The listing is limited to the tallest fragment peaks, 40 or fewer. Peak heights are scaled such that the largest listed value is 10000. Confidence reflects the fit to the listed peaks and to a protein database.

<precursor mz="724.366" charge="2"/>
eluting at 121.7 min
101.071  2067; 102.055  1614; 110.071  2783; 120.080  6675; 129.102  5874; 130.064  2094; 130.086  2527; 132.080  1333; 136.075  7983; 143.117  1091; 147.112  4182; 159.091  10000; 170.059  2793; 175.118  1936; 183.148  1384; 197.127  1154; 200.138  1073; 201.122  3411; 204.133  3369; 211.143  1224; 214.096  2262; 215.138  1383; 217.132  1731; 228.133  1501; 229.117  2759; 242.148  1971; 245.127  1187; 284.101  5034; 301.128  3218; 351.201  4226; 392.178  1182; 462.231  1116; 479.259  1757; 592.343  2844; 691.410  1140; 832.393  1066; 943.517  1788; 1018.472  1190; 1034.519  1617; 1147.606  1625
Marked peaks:
  101.071 immonium Q
  120.080 immonium F
  129.102 y1-18
  130.086 y1-17
  147.112 y1
  159.091 immonium W
  200.138 internal NL-28
  204.133 y2
  228.133 internal NL
  242.148 internal LQ
  284.101 b2-17
  301.128 b2
  351.201 y3
  462.231 y4-17
  479.259 y4
  592.343 y5
  691.410 y6
  1034.519 y9
  1147.606 y10
Assignment: WNLNNDVLQFGK
Match confidence: strong
Could also be: none
Modifications: none
Chemical formula: C66H98N18O19
Theoretical neutral mass: 1446.7256 Da
Protein match: Thiamine pyrophosphokinase (tpk1, A0A671VZ59)
Protein positions: 203-214
Protein's organism: Sparus aurata
Observed mass: 1446.717 Da

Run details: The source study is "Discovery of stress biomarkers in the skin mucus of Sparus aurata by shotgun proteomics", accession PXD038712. The origin of the sample is Sparus aurata. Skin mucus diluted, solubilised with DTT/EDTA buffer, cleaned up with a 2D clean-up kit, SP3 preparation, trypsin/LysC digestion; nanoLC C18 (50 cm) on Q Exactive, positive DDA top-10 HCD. Recorded for this sample: material: skin mucus; treatment: hypoxia. Digestion protease: trypsin. Analysis was carried out on Q Exactive.